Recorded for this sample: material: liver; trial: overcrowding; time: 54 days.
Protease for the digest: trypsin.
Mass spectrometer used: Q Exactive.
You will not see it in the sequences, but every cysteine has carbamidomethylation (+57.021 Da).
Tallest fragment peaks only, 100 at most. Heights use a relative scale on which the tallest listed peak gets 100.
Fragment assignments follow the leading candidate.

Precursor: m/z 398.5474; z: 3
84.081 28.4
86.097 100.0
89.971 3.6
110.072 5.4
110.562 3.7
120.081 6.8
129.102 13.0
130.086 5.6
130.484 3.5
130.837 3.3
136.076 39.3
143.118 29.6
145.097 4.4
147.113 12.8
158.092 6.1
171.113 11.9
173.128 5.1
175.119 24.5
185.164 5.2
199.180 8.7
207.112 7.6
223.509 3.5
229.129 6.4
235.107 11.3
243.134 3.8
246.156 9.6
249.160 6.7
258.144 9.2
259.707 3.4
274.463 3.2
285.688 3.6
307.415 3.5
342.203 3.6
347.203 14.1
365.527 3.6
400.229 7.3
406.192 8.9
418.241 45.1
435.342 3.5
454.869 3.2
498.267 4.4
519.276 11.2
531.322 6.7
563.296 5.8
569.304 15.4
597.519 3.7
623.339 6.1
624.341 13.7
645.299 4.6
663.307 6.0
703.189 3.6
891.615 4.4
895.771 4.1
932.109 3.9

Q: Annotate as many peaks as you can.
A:
ion	m/z
y1+ +R	175.12
y2+ +A	246.16
y3+ +T	347.20
y4+ +A	418.24
y5+ +L	531.32
b6+	663.31
y1-NH3+	158.09
y2-NH3+	229.13
y4-H2O+	400.23
b2-H2O++	120.08
b6-H2O+	645.30
immonium K-NH3	84.08
immonium L/I	86.10

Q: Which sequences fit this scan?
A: KQGFDSLATAR, probability 0.99